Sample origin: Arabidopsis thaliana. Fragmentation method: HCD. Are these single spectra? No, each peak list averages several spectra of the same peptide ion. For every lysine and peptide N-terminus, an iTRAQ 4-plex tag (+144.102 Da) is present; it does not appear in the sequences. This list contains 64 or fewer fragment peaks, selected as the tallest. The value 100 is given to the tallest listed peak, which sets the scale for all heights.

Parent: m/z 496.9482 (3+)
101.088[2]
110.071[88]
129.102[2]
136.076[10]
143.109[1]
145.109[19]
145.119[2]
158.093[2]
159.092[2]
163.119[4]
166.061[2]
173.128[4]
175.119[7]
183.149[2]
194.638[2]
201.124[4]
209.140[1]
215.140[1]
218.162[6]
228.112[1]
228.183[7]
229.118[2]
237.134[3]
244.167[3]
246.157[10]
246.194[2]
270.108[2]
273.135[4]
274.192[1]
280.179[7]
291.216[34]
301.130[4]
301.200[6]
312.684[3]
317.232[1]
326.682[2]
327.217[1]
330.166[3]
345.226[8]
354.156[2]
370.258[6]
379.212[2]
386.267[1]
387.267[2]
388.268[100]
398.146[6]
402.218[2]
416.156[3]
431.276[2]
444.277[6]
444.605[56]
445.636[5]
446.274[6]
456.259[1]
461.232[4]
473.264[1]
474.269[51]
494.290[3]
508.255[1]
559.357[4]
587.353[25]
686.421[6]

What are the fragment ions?
110.071: immonium H
136.076: immonium Y
145.109: whole tag
194.638: y_2(2+)
201.124: internal VE-28
209.140: internal VH-28
218.162: a_1
229.118: internal VE
237.134: internal VH
246.157: b_1
273.135: internal HY-28
274.192: y_1-17
291.216: y_1
301.130: internal HY
317.232: a_2
327.217: b_2-18
345.226: b_2
370.258: y_2-18
388.268: y_2
416.156: internal HYD
446.274: a_3
456.259: b_3-18
474.269: b_3
559.357: a_4
587.353: b_4
686.421: b_5

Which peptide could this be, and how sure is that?
TVEIVHYDPK (prob. 99%)

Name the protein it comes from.
Chloroplast stem-loop binding protein of 41 kDa a, chloroplastic (CSP41A, Q9LYA9), residues 322 to 331.